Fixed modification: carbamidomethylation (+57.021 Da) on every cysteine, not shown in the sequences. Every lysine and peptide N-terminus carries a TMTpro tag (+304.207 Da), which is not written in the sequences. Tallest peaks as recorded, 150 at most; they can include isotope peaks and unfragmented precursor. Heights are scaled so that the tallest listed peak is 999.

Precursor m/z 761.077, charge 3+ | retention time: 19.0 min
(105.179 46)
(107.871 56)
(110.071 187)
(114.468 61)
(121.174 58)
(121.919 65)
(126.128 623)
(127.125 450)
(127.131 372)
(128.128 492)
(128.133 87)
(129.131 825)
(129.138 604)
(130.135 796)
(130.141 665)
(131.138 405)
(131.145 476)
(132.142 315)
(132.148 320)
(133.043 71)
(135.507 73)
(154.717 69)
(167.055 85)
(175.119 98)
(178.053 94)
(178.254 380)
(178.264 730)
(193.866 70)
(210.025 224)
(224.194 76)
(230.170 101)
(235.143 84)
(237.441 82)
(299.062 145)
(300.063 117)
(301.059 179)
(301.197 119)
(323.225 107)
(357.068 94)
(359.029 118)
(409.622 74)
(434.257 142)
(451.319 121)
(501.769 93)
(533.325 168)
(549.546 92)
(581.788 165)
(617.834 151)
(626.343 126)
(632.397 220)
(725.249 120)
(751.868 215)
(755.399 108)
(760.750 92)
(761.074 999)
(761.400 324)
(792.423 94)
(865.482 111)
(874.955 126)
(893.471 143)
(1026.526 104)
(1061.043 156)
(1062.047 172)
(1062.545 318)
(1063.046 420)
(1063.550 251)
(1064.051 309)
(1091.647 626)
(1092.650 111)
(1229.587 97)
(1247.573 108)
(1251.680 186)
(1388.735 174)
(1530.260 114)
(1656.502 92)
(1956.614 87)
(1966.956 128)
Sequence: EVVCTHCPTGTAGKR
Confidence: very high, 99%
Share of listed intensity explained: 59%; Protein's organism: Mus musculus
Explained peaks: 110.071 is imm. H, 126.128 is reporter, 127.125 is reporter, 127.131 is reporter, 128.128 is reporter, 128.133 is reporter, 129.131 is reporter, 129.138 is reporter, 130.135 is reporter, 130.141 is reporter, 131.138 is reporter, 131.145 is reporter, 132.142 is reporter, 132.148 is reporter, 133.043 is imm. C(cam), 175.119 is y(1), 434.257 is b(1), 533.325 is b(2), 617.834 is y(9)-NH3++, 626.343 is y(9)++, 632.397 is b(3), 755.399 is parent-NH3+++, 761.074 is parent+++, 792.423 is b(4), 865.482 is a(5), 893.471 is b(5), 1091.647 is y(8), 1092.650 is y(8) M+1, 1251.680 is y(9), 1388.735 is y(10)

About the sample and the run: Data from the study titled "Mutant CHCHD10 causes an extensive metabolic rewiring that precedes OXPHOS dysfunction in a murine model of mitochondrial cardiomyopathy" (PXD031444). organism=Mus musculus. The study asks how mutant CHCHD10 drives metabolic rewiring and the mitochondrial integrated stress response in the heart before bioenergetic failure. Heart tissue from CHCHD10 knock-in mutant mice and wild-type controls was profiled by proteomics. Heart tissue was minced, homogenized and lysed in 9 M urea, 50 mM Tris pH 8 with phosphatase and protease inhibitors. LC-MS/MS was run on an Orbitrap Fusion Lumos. Sample conditions: material: heart. Peptides were produced with trypsin as the protease. Acquired on Orbitrap Fusion Lumos with HCD.